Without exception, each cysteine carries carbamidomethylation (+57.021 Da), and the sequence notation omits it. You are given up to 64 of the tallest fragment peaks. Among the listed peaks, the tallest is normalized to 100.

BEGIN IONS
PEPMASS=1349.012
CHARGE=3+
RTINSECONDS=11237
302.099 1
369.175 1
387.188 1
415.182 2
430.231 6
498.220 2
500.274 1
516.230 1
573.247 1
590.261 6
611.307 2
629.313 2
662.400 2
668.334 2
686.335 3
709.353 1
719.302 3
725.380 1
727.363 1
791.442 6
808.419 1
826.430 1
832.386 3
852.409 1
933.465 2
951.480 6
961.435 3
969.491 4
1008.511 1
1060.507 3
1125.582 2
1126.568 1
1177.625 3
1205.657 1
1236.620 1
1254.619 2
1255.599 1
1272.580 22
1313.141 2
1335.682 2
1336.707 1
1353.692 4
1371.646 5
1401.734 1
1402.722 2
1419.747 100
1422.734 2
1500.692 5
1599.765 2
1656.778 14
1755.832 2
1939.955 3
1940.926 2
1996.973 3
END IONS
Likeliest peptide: [+42.0106]-GPKVKGDADVSVPKLEGDLTGPSVGVEVPDVELECPDAK [0.90]
Mods: acetylation on the N-terminus
Chemical formula: C175H286N44O63S
Matched intensity: 36%
Bond coverage: 15 of 38
Protein match: Neuroblast differentiation-associated protein AHNAK (AHNAK, Q09666)
Position in protein: 1866-1904
Precursor neutral mass: 4044.014 Da
Explained peaks:
- internal-DAD, 302.099
- internal-GDLT, 387.188
- internal-LEGD, 415.182
- y4, 430.231
- y5, 590.261
- y12²⁺, 686.335
- y6, 719.302
- y7, 832.386
- y8, 961.435
- y9, 1060.507
- b12-H2O, 1177.625
- y11, 1272.580
- y25²⁺, 1313.141
- y12, 1371.646
- y13, 1500.692
- y14, 1599.765
- y15, 1656.778
- y16, 1755.832
- y18, 1939.955
- y19, 1996.973

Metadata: The sample analysed here came from Homo sapiens. Enzymatic digestion was performed using trypsin. Precursor fragmentation: HCD.